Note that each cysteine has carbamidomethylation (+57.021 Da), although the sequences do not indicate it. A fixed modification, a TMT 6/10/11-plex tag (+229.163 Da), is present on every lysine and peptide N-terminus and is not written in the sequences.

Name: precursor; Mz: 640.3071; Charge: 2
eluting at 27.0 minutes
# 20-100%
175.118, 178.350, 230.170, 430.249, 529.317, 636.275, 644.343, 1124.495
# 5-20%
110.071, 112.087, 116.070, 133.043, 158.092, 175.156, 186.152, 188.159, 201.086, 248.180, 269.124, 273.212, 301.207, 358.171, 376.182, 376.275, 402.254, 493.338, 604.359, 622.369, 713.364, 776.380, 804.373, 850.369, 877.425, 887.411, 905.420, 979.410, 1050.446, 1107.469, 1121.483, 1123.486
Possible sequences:
#1 AEVDCTAER [0.99]
Calculated mass: 1278.6077 Da; Mass error: -6.3 ppm; Matched intensity: 66%; Bonds covered: 7 of 8; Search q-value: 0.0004; Residues the ladder does not order: A7-E8
Ion assignments: y1 = 175.118; y5 = 636.275; y7 = 850.369; y8 = 979.410; b1 = 301.207; b2 = 430.249; b3 = 529.317; b4 = 644.343; b5 = 804.373; b6 = 905.420; y1-NH3 = 158.092; y3-NH3 = 358.171; b6-H2O = 887.411; a1 = 273.212; a2 = 402.254; a5 = 776.380; a6 = 877.425; AE internal = 201.086; immonium R-NH3 = 112.087; immonium C(cam) = 133.043; tag ion = 230.170

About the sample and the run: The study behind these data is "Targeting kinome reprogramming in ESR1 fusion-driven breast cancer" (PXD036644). Organisms in this study: Homo sapiens and Mus musculus. Proteolysis was carried out with trypsin. Acquisition: HCD on LTQ Orbitrap.